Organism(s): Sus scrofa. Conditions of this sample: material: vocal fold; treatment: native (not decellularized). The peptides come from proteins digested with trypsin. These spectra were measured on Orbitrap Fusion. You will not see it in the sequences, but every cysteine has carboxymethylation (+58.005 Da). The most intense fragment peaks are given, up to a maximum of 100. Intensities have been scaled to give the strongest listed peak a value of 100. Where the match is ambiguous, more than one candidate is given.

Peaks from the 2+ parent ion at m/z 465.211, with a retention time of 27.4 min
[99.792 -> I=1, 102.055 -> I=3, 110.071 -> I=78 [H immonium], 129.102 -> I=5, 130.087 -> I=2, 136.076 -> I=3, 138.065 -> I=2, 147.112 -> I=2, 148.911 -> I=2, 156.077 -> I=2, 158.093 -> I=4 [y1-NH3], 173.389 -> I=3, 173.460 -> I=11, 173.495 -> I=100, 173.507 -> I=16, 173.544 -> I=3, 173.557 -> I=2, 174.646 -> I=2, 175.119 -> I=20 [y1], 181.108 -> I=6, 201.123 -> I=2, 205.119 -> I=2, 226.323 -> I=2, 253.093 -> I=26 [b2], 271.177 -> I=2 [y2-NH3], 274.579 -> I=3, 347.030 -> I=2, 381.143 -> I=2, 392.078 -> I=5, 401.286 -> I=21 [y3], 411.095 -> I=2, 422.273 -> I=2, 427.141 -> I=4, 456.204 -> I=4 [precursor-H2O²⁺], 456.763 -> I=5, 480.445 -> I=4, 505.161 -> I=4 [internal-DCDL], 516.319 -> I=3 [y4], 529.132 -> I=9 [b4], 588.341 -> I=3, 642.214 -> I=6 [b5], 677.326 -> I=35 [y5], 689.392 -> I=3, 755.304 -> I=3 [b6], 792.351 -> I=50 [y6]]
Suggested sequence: HDCDLLR - 99%
Modifications: only the fixed ones
Monoisotopic mass: 928.4073 Da
Intensity explained: 57%
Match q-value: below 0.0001
Observed mass: 928.407 Da
Stretches of unproven order: none